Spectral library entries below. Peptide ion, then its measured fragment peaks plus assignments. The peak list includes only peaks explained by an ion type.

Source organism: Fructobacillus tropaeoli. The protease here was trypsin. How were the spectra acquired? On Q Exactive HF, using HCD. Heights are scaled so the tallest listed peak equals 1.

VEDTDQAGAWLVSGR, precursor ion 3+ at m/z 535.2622
159.0915: 1.000 [imm W]
86.0969: 0.991 [imm L/I]
418.2400: 0.977 [y4]
72.0813: 0.646 [imm V]
531.3239: 0.519 [y5]
319.1720: 0.405 [y3]
201.1232: 0.227 [a2]
84.0449: 0.217 [imm E-H2O]
717.4020: 0.197 [y6]
101.0714: 0.152 [imm Q]
229.1175: 0.145 [b2]
175.1189: 0.097 [y1]
232.1394: 0.095 [y2]
272.1754: 0.095 [int WL-CO]
158.0921: 0.094 [y1-NH3]
185.1648: 0.085 [int LV-CO]
244.0924: 0.082 [int DQ]
302.1443: 0.082 [y3-NH3]
74.0605: 0.065 [imm T]
215.1136: 0.065 [y2-NH3]
102.0552: 0.061 [imm E]
688.2761: 0.058 [b6]
344.1450: 0.057 [b3]
129.0654: 0.056 [int AG]
217.0814: 0.053 [int DT]
300.1693: 0.046 [int WL]
213.1594: 0.045 [int LV]
258.1225: 0.044 [int AW]
245.0747: 0.039 [int ED]
112.0871: 0.038 [imm R-NH3]
88.0399: 0.038 [imm D]
230.1272: 0.037 [int AW-CO]
560.2171: 0.035 [b5]
189.0863: 0.030 [int DT-CO]
199.0718: 0.029 [int DT-H2O]
400.2264: 0.028 [y4-H2O]
460.1667: 0.028 [int DTDQ]
How sure: almost certain

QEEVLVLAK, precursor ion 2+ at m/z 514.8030
86.0969: 1.000 [imm L/I]
72.0814: 0.538 [imm V]
218.1499: 0.387 [y2]
147.1126: 0.355 [y1]
331.2332: 0.353 [y3]
129.1022: 0.288 [y1-H2O]
84.0449: 0.273 [imm E-H2O]
543.3860: 0.233 [y5]
241.0812: 0.233 [b2-NH3]
102.0554: 0.218 [imm E]
84.0813: 0.206 [imm K-NH3]
430.3012: 0.184 [y4]
130.0864: 0.183 [y1-NH3]
370.1226: 0.152 [b3-NH3]
213.1599: 0.131 [int VL]
581.2925: 0.120 [b5-H2O]
680.3636: 0.118 [b6-H2O]
101.0711: 0.111 [a1]
469.1923: 0.106 [b4-NH3]
230.1136: 0.081 [a2]
185.1648: 0.069 [int VL-CO]
200.1391: 0.063 [y2-H2O]
468.2078: 0.063 [b4-H2O]
240.0974: 0.060 [b2-H2O]
642.4532: 0.058 [y6]
369.1406: 0.047 [b3-H2O]
342.1999: 0.045 [int EVL]
441.2714: 0.045 [int EVLV]
505.7966: 0.044 [precursor-H2O^2]
201.1226: 0.042 [y2-NH3]
229.1188: 0.040 [int EV]
312.2272: 0.035 [int VLV]
771.4947: 0.035 [y7]
326.2433: 0.034 [int LVL]
258.1078: 0.032 [b2]
324.1893: 0.028 [int EVL-H2O]
How sure: almost certain